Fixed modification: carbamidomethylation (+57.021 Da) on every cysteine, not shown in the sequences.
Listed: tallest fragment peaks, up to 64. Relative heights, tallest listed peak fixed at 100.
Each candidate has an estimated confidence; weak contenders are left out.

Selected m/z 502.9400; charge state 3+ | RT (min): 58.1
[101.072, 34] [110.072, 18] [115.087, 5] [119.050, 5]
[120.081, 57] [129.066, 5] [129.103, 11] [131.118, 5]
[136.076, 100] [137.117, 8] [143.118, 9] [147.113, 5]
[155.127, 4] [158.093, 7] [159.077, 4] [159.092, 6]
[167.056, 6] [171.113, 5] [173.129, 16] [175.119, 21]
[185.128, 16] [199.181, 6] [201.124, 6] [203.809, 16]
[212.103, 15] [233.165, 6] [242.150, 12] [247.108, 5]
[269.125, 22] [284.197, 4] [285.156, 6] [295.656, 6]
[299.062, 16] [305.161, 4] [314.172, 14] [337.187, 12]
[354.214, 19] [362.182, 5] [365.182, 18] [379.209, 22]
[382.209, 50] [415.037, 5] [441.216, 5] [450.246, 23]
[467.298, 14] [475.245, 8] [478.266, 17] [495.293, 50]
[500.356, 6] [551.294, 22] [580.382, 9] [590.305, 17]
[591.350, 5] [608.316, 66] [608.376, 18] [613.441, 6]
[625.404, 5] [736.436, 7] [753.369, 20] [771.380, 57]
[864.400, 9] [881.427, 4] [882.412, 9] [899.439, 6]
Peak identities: 175.119 y1 +R, 379.209 y3 +GF, 450.246 y4 +A, 551.294 y5 +T, 608.316 y6 +G, 771.380 y7 +Y, 899.439 y8 +Q, 212.103 b2 +PN, 269.125 b3 +G, 382.209 b4 +L, 495.293 b5 +I, 608.376 b6 +L, 736.436 b7 +Q, 158.093 y1-NH3, 305.161 y2-NH3, 362.182 y3-NH3, 590.305 y6-H2O, 295.656 y6-H2O^2, 753.369 y7-H2O, 881.427 y8-H2O, 882.412 y8-NH3, 441.216 y8-H2O^2, 365.182 b4-NH3, 478.266 b5-NH3, 591.350 b6-NH3, 354.214 a4, 467.298 a5, 580.382 a6, 129.066 internal AG, 143.118 internal GL-CO, 159.077 internal GT, 171.113 internal GL, 242.150 internal LQ, 284.197 internal GLI, 285.156 internal NGL, 101.072 Imm-Q, 120.081 Imm-F, 136.076 Imm-Y
Assignment: PNGLILQYGTAGFR
P(correct): 99%
Molecular formula: C69H107N19O19
Theoretical neutral mass: 1505.7991 Da
Mass error: -0.6 ppm
Explained intensity: 77%
Protein's organism: Homo sapiens
Measured neutral mass: 1505.798 Da
Order not shown by the fragments: P1-N2, G12-F13

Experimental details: Organism of origin: Homo sapiens. Sample conditions: strain: HEK293; material: cells; method: SILAC labelling; fraction: 12. Digestion enzyme: trypsin. The method of fragmentation was HCD.